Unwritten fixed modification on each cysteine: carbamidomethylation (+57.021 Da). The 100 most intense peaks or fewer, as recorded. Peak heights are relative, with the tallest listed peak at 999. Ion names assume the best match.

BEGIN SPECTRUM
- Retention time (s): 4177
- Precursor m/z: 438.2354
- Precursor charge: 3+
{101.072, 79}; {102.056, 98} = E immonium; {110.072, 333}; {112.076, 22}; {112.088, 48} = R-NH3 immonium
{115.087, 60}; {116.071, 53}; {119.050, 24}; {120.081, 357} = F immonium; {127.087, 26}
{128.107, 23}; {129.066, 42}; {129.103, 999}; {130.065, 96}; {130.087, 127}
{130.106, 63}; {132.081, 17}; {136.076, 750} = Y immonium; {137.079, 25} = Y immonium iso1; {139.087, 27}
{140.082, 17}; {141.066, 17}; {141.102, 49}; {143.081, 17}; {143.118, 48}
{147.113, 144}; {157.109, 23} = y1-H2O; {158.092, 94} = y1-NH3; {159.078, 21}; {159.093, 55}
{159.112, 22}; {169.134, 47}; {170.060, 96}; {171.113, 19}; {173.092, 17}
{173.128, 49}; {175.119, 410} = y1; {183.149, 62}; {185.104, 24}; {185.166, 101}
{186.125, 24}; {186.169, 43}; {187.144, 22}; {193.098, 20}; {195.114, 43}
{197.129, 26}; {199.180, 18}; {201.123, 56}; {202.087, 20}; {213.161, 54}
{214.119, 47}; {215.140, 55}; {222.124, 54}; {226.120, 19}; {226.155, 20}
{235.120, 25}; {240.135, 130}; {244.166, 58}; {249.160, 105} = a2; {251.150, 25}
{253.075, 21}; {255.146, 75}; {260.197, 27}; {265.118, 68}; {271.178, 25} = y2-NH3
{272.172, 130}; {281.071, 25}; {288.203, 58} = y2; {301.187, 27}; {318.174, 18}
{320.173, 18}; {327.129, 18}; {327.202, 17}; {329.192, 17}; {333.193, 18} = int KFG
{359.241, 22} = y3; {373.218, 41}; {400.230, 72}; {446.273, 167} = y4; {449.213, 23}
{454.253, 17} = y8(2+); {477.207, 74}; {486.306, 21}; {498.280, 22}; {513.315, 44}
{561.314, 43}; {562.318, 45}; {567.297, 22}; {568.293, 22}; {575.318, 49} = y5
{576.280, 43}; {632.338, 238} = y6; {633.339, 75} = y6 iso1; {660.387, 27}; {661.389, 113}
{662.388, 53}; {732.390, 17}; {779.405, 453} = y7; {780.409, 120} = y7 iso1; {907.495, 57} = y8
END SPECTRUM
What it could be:
- LYEKFGESALR (very strong, 99%)
Modified residues: none
Theoretical neutral mass: 1311.6823 Da
Precursor mass error: +1.6 ppm
Cleavages seen: 8 of 10
Protein match: BLOC-2 complex member HPS5 (HPS5, Q9UPZ3)
Protein positions: 855-865
Protein's organism: Homo sapiens
Precursor neutral mass: 1311.684 Da
Order not fixed by the main ion series: L1-E3

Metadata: The sample was sourced from Homo sapiens. Recorded for this sample: material: peripheral blood mononuclear cells; treatment: untreated control; extract: cytoplasmic proteins; method: LC-MS/MS, Q Exactive. Protein digestion was performed with trypsin. Fragmentation was carried out by HCD.